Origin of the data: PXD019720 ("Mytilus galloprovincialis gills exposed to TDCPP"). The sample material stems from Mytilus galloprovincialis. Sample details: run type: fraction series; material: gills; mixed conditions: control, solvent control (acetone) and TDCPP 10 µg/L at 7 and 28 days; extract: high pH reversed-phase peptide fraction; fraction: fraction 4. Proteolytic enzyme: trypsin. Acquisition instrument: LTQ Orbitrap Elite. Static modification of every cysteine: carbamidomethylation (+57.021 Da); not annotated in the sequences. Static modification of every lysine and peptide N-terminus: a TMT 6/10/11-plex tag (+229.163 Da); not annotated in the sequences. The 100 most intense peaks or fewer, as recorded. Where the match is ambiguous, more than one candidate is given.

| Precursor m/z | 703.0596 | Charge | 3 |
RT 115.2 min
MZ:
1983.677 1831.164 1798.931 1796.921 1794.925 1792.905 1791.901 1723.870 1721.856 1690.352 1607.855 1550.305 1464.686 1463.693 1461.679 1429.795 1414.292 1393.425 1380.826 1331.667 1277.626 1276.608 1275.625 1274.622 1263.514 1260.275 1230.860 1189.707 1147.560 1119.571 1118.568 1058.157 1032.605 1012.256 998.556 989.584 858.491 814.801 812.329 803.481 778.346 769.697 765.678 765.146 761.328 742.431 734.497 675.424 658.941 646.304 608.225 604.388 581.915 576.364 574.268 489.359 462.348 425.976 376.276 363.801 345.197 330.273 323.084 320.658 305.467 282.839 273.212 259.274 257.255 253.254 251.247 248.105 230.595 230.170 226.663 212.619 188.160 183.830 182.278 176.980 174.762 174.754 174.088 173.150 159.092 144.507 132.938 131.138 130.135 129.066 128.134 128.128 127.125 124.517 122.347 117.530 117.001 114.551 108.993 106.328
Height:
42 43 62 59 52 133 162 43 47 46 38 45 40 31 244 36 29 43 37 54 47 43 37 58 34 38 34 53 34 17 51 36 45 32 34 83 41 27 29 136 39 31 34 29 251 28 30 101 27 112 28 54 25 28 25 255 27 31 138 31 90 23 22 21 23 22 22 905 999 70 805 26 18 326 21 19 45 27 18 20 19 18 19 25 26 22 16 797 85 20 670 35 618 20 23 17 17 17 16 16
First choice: DWDDKSVQADIK, high
Theoretical neutral mass: 2106.1566 Da
Mass error: +0.2 ppm
Explained intensity: 40%
Backbone bonds with an ion: 9 of 11
Observed mass: 2106.157 Da
Order not fixed by the main ion series: W2-D3, S6-V7
Peak annotations:
* 376.276 = y1
* 489.359 = y2
* 604.388 = y3
* 675.424 = y4
* 803.481 = y5
* 989.584 = y7
* 345.197 = b1
* 646.304 = b3
* 761.328 = b4
* 159.092 = W immonium
* 230.170 = whole tag
* 127.125 = reporter
* 128.128 = reporter
* 128.134 = reporter
* 130.135 = reporter
* 131.138 = reporter